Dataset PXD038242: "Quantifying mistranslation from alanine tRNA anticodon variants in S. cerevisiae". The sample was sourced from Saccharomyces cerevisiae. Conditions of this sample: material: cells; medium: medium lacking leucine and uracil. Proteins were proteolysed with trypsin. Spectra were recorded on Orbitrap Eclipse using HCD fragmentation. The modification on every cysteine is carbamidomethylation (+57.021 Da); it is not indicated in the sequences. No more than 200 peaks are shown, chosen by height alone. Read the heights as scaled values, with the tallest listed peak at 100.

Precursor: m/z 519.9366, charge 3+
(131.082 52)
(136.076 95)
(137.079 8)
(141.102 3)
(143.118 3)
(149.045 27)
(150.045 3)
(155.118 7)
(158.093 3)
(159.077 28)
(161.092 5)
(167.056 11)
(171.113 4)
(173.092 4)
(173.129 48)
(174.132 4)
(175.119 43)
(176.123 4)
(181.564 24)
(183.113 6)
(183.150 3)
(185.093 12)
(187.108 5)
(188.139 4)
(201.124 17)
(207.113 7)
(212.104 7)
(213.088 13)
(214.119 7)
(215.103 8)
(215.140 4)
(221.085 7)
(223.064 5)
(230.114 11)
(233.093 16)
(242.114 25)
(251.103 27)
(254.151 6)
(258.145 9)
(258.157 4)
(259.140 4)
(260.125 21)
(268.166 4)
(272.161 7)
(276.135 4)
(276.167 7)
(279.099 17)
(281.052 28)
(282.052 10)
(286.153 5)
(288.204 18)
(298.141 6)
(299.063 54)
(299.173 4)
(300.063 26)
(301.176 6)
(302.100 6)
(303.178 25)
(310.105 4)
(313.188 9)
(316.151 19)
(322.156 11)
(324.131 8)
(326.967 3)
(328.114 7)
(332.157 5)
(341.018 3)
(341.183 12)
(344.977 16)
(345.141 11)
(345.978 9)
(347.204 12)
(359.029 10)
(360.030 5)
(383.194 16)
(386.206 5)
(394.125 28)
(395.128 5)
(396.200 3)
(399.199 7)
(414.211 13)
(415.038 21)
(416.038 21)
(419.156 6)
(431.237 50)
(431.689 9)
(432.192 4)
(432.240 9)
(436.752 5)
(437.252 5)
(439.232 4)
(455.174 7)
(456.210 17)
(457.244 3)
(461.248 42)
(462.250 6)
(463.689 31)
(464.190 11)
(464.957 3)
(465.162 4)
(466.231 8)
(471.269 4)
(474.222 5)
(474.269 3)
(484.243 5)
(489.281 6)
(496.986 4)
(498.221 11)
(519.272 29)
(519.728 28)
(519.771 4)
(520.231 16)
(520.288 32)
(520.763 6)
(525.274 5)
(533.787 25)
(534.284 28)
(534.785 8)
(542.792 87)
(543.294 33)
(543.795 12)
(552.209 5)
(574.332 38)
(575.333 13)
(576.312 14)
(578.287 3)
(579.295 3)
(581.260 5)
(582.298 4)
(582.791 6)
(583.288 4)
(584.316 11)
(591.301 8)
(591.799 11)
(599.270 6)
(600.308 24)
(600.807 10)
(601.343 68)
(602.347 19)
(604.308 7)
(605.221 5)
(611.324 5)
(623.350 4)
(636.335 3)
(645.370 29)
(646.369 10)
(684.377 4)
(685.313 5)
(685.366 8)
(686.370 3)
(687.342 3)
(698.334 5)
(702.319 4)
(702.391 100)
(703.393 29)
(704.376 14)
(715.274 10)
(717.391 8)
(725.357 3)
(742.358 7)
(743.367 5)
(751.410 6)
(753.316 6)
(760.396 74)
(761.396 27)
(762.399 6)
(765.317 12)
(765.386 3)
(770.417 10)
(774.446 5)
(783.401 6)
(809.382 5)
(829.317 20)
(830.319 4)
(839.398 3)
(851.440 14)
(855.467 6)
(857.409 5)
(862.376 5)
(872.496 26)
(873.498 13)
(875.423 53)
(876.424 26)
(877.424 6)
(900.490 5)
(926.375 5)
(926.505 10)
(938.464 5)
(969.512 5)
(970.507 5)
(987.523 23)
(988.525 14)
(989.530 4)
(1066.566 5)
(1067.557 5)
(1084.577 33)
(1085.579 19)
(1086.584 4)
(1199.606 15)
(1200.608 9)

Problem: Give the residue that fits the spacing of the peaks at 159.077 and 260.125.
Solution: Spacing 101.048 -> threonine (T), residue mass 101.048.

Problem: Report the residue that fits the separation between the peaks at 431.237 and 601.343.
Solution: The gap is 170.106, which matches lysine (K) with acetylation, residue mass 170.106.

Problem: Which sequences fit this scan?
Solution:
  SATVDPDK[Acetyl]TK[Acetyl]QQR - 90%

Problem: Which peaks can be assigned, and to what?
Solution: 131.082 = a2, 143.118 = imm K(ac), 158.093 = y1-NH3, 159.077 = b2, 175.119 = y1, 176.123 = y1 isotope, 242.114 = b3-H2O, 254.151 = int(ATV-H2O), 260.125 = b3, 272.161 = int(ATV), 286.153 = y2-NH3, 298.141 = int(TVD-H2O), 301.176 = y4 2+, 303.178 = y2, 316.151 = int(TVD), 328.114 = int(DPD), 341.183 = b4-H2O, 383.194 = int(PDK[Acetyl]), 414.211 = y3-NH3, 431.237 = y3, 432.240 = y3 isotope, 436.752 = y6 2+, 437.252 = y6 2+ isotope, 456.210 = b5-H2O, 474.222 = b5, 484.243 = int(PDK[Acetyl]T), 498.221 = int(DPDK[Acetyl]), 533.787 = y8-H2O 2+, 534.284 = y8-NH3 2+, 534.785 = y8-NH3 2+ isotope, 542.792 = y8 2+, 543.294 = y8 2+ isotope, 543.795 = y8 2+ 2nd isotope, 584.316 = y4-NH3, 591.301 = y9-H2O 2+, 591.799 = y9-H2O 2+ isotope, 600.308 = y9 2+, 600.807 = y9 2+ isotope, 601.343 = y4, 602.347 = y4 isotope, 684.377 = y5-H2O, 685.366 = y5-NH3, 686.370 = y5-NH3 isotope, 702.391 = y5, 703.393 = y5 isotope, 855.467 = y6-NH3, 872.496 = y6, 873.498 = y6 isotope, 969.512 = y7-H2O, 970.507 = y7-H2O isotope, 987.523 = y7, 988.525 = y7 isotope, 989.530 = y7 2nd isotope, 1066.566 = y8-H2O, 1067.557 = y8-NH3, 1084.577 = y8, 1085.579 = y8 isotope, 1086.584 = y8 2nd isotope, 1199.606 = y9, 1200.608 = y9 isotope